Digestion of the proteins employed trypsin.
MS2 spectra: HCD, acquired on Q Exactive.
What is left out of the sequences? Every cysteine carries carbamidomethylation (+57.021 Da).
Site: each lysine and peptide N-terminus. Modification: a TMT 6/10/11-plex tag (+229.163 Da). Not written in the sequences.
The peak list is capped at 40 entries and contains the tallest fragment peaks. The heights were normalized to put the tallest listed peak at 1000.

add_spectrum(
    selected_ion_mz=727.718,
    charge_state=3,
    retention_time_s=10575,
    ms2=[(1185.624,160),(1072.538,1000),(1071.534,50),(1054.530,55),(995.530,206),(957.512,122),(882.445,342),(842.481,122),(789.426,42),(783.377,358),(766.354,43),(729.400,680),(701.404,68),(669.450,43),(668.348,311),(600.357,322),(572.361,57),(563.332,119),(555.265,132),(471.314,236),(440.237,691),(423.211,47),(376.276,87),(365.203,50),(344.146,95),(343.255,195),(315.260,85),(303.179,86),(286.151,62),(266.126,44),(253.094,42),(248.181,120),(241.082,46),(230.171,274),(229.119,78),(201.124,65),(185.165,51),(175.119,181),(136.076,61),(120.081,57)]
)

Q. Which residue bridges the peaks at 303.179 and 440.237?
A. The observed gap, 137.058, agrees with the residue mass of histidine (H), 137.059.

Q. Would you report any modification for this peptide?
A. Modifications to report: none.

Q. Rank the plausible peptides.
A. LEEELDDLLVDLDHQR - fairly high, 90%

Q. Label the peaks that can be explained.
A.
m/z 175.119: y1
m/z 303.179: y2
m/z 440.237: y3
m/z 555.265: y4
m/z 668.348: y5
m/z 783.377: y6
m/z 882.445: y7
m/z 995.530: y8
m/z 343.255: b1
m/z 286.151: y2-NH3
m/z 423.211: y3-NH3
m/z 766.354: y6-NH3
m/z 315.260: a1
m/z 344.146: LDD internal
m/z 230.171: intact tag